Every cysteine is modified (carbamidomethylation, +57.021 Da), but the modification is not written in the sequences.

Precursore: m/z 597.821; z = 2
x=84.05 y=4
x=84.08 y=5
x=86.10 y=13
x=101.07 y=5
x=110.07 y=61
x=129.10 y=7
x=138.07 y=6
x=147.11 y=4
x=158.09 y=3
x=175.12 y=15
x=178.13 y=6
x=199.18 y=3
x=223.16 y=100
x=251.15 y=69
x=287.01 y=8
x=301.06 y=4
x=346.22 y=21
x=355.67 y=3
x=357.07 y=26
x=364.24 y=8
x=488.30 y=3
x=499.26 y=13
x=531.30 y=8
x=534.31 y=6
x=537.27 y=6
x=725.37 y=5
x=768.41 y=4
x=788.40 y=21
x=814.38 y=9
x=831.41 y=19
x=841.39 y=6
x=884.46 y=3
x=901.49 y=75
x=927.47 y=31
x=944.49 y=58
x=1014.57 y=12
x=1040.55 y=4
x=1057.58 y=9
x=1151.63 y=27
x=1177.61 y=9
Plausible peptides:
1. HIIGQDNAK(carb)R | 80%
2. something else | 20%
Fragment ions:
x=84.05 y=4 <immonium Q-NH3>
x=84.08 y=5 <unassigned>
x=86.10 y=13 <immonium L/I>
x=101.07 y=5 <immonium Q>
x=110.07 y=61 <immonium H>
x=129.10 y=7 <unassigned>
x=138.07 y=6 <unassigned>
x=147.11 y=4 <unassigned>
x=158.09 y=3 <y1-NH3>
x=175.12 y=15 <y1>
x=178.13 y=6 <unassigned>
x=199.18 y=3 <unassigned>
x=223.16 y=100 <a2>
x=251.15 y=69 <b2>
x=287.01 y=8 <unassigned>
x=301.06 y=4 <unassigned>
x=346.22 y=21 <y2>
x=355.67 y=3 <unassigned>
x=357.07 y=26 <unassigned>
x=364.24 y=8 <b3>
x=488.30 y=3 <unassigned>
x=499.26 y=13 <unassigned>
x=531.30 y=8 <y4>
x=534.31 y=6 <unassigned>
x=537.27 y=6 <unassigned>
x=725.37 y=5 <unassigned>
x=768.41 y=4 <unassigned>
x=788.40 y=21 <unassigned>
x=814.38 y=9 <y7-NH3>
x=831.41 y=19 <y7>
x=841.39 y=6 <unassigned>
x=884.46 y=3 <unassigned>
x=901.49 y=75 <unassigned>
x=927.47 y=31 <y8-NH3>
x=944.49 y=58 <y8>
x=1014.57 y=12 <unassigned>
x=1040.55 y=4 <y9-NH3>
x=1057.58 y=9 <y9>
x=1151.63 y=27 <unassigned>
x=1177.61 y=9 <unassigned>

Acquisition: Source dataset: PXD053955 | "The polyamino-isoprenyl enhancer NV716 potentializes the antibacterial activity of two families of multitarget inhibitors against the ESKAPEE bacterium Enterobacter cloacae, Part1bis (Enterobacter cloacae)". Derived from Enterobacter cloacae. Conditions of this sample: strain: ATCC 23355; material: cell lysate; extract: streptavidin enrichment of click-labelled proteins. Proteins were proteolysed with trypsin. These spectra were measured on Q Exactive Plus. Peaks come from MaxQuant's processed lists, in which most multiply charged fragments are given as 1+.